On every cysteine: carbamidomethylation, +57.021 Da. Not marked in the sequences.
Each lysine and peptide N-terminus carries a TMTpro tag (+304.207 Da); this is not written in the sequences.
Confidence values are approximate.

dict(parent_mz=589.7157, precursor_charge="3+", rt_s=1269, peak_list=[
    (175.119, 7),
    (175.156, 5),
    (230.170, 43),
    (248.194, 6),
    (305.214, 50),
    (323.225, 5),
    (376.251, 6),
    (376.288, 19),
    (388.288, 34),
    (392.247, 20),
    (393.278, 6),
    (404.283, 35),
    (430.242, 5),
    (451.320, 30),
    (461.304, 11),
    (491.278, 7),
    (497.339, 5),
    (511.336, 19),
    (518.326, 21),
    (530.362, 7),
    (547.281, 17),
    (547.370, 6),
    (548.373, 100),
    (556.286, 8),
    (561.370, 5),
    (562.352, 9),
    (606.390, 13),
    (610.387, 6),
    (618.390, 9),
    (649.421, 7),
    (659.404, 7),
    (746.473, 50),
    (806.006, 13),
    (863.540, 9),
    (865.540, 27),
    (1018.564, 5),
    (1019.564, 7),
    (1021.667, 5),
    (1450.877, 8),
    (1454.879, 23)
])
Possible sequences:
* VNAKPTPK - 99%
Chemical formula: C62[13C]21H142N14[15N]6O20; Share of listed intensity explained: 54%; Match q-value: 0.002; Neutral mass: 1766.125 Da
Annotated peaks: 548.37 [y2], 746.47 [y4], 305.21 [whole tag], 404.28 [b1], 451.32 [y1], 518.33 [b2], 376.29 [a1], 511.34 [b4²⁺], 618.39 [internal-NAK], 649.42 [y3], 530.36 [y2-H2O], 610.39 [b6²⁺], 561.37 [a3], 1021.67 [b4]

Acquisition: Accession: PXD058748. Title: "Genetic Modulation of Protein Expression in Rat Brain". The sample is from Rattus norvegicus. Recorded for this sample: material: whole brain. Proteins were digested with trypsin. Fragmentation was carried out by HCD, with Orbitrap Fusion as the instrument.